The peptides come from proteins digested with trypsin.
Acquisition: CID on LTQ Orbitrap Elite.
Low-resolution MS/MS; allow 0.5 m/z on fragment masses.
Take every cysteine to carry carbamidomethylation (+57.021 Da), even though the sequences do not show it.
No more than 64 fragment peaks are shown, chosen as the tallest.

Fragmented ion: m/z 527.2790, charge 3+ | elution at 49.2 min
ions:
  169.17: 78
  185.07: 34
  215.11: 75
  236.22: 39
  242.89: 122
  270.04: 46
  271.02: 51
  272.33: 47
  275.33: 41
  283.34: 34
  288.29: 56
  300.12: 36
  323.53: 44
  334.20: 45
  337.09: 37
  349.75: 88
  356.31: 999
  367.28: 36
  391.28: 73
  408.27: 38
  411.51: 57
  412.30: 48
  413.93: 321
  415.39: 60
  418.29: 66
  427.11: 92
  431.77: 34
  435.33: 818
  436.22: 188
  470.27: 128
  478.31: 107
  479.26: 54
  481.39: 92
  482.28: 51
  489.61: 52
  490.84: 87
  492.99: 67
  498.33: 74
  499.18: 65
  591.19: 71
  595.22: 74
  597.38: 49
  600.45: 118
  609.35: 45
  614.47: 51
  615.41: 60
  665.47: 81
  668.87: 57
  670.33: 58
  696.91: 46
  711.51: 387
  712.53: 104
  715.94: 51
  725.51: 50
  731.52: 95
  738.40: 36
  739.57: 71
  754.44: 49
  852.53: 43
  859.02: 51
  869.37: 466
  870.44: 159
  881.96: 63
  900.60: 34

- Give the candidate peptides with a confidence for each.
  MGPKGEPGDPVNLLR
Probability: 0.99

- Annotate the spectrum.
  * 288.29 = y2
* 356.31 = y6 2+
* 413.93 = y7 2+
* 435.33 = b9 2+
* 490.84 = y9 2+
* 600.45 = b6
* 614.47 = y5
* 711.51 = y6
* 712.53 = y6 M+1
* 754.44 = b8
* 869.37 = b9
* 870.44 = b9 M+1

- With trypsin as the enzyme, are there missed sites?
  Missed after K4; count 1.